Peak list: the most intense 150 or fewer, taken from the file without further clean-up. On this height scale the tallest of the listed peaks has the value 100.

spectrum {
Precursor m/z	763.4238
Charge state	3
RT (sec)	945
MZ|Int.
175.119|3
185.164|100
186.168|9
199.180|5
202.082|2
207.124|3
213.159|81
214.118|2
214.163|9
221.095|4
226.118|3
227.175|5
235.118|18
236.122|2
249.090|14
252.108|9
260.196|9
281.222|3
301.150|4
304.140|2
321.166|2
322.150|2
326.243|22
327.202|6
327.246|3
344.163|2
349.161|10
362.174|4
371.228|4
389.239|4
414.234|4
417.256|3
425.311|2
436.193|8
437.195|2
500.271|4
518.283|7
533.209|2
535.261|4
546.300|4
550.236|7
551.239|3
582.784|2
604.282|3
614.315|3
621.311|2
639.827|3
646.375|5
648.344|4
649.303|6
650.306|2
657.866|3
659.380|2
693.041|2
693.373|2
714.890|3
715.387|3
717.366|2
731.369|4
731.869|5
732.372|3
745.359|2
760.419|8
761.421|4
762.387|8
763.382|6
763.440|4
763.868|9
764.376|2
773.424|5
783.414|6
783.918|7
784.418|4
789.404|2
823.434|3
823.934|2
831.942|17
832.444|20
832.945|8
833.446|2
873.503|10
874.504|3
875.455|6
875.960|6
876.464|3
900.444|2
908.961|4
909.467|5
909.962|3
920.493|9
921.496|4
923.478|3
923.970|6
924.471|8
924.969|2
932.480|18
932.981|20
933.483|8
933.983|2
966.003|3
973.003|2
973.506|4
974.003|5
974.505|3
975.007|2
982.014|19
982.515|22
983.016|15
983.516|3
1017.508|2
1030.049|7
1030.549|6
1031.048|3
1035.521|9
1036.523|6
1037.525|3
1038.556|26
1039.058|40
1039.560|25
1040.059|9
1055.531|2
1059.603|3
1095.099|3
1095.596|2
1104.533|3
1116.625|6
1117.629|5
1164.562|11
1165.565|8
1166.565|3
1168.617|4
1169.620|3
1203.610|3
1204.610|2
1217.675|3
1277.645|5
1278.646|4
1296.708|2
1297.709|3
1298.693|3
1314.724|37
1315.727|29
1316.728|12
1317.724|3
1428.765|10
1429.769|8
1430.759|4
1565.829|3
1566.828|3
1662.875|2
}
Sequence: VIIVNSPHNPTGSVLNKEELK, 99%
Calculated monoisotopic mass: 2287.2536 Da
Mass error: -1.8 ppm
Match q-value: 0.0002
Protein match: Aminotransferase (COPRO5265_1194, B5Y9Q5)
Order not shown by the fragments: S13-V14, L20-K21
Explained peaks: [(185.164, "a_2"), (186.168, "a_2 isotope"), (199.180, "internal II-CO"), (202.082, "internal NS"), (207.124, "internal PH-CO"), (213.159, "b_2"), (214.118, "internal VN"), (214.163, "b_2 isotope"), (227.175, "internal II"), (235.118, "internal PH"), (236.122, "internal PH isotope"), (252.108, "internal HN"), (260.196, "y_2"), (301.150, "internal VNS"), (304.140, "internal SPH-H2O"), (322.150, "internal SPH"), (326.243, "b_3"), (327.202, "internal IVN"), (327.246, "b_3 isotope"), (349.161, "internal PHN"), (371.228, "y_3-H2O"), (389.239, "y_3"), (414.234, "internal IVNS"), (425.311, "b_4"), (436.193, "internal NSPH"), (437.195, "internal NSPH isotope"), (500.271, "y_4-H2O"), (518.283, "y_4"), (604.282, "internal PHNPTG"), (646.375, "y_5"), (657.866, "y_12^2+"), (714.890, "y_13^2+"), (715.387, "y_13^2+ isotope"), (760.419, "y_6"), (761.421, "y_6 isotope"), (783.414, "y_14^2+"), (783.918, "y_14^2+ isotope"), (784.418, "y_14^2+ 2nd isotope"), (823.434, "y_15-NH3^2+"), (823.934, "y_15-NH3^2+ isotope"), (831.942, "y_15^2+"), (832.444, "y_15^2+ isotope"), (832.945, "y_15^2+ 2nd isotope"), (833.446, "y_15^2+ 3rd isotope"), (873.503, "y_7"), (874.504, "y_7 isotope"), (875.455, "y_16^2+"), (875.960, "y_16^2+ isotope"), (876.464, "y_16^2+ 2nd isotope"), (923.478, "y_17-H2O^2+"), (923.970, "y_17-NH3^2+"), (924.471, "y_17-NH3^2+ isotope"), (924.969, "y_17-NH3^2+ 2nd isotope"), (932.480, "y_17^2+"), (932.981, "y_17^2+ isotope"), (933.483, "y_17^2+ 2nd isotope"), (933.983, "y_17^2+ 3rd isotope"), (973.003, "y_18-H2O^2+"), (973.506, "y_18-NH3^2+"), (974.003, "y_18-NH3^2+ isotope"), (974.505, "y_18-NH3^2+ 2nd isotope"), (975.007, "y_18-NH3^2+ 3rd isotope"), (982.014, "y_18^2+"), (982.515, "y_18^2+ isotope"), (983.016, "y_18^2+ 2nd isotope"), (983.516, "y_18^2+ 3rd isotope"), (1030.049, "y_19-NH3^2+"), (1030.549, "y_19-NH3^2+ isotope"), (1031.048, "y_19-NH3^2+ 2nd isotope"), (1038.556, "y_19^2+"), (1039.058, "y_19^2+ isotope"), (1039.560, "y_19^2+ 2nd isotope"), (1040.059, "y_19^2+ 3rd isotope"), (1059.603, "y_9"), (1095.099, "y_20^2+"), (1095.596, "y_20^2+ isotope"), (1116.625, "y_10"), (1117.629, "y_10 isotope"), (1217.675, "y_11"), (1296.708, "y_12-H2O"), (1297.709, "y_12-NH3"), (1298.693, "b_13-H2O"), (1314.724, "y_12"), (1315.727, "y_12 isotope"), (1316.728, "y_12 2nd isotope"), (1317.724, "y_12 3rd isotope"), (1428.765, "y_13"), (1429.769, "y_13 isotope"), (1565.829, "y_14"), (1566.828, "y_14 isotope"), (1662.875, "y_15")]

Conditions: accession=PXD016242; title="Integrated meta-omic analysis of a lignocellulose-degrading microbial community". Sample details: organism: SEM1b microbial consortium (Ruminiclostridium thermocellum, Coprothermobacter proteolyticus, Methanothermobacter thermautotrophicus and others); material: cells from culture; medium: spruce cellulose medium; time: 18 h. Digestion: trypsin. Recorded with HCD fragmentation (instrument: Q Exactive).